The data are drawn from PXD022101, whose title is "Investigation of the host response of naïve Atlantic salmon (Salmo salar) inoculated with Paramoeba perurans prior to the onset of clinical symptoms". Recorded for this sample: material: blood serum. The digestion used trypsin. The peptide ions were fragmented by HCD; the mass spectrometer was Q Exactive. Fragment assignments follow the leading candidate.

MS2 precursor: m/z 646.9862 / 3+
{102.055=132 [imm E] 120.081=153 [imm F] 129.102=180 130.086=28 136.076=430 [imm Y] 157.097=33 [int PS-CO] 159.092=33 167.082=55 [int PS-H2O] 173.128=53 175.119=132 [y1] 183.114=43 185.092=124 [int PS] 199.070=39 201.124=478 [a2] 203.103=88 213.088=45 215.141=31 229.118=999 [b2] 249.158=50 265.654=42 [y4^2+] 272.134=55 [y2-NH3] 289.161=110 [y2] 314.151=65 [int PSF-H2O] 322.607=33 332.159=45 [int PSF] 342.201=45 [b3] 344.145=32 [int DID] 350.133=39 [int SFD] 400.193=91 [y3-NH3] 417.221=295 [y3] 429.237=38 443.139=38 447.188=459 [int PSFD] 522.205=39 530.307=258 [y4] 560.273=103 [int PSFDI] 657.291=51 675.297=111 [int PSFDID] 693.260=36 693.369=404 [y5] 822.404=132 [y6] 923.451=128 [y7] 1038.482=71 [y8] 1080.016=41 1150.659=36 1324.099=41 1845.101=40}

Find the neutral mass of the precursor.
Multiplying (m/z − 1.00728) by 3 gives a neutral mass of 1937.937 Da.

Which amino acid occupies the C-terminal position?
Arginine, i.e. R.

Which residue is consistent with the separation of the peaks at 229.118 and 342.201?
A gap of 113.083 fits leucine or isoleucine (L/I), residue mass 113.084.

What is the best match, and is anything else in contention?
VEIPSFDIDTEYLQNR
Assignment confidence: confident

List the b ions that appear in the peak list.
b2 and b3.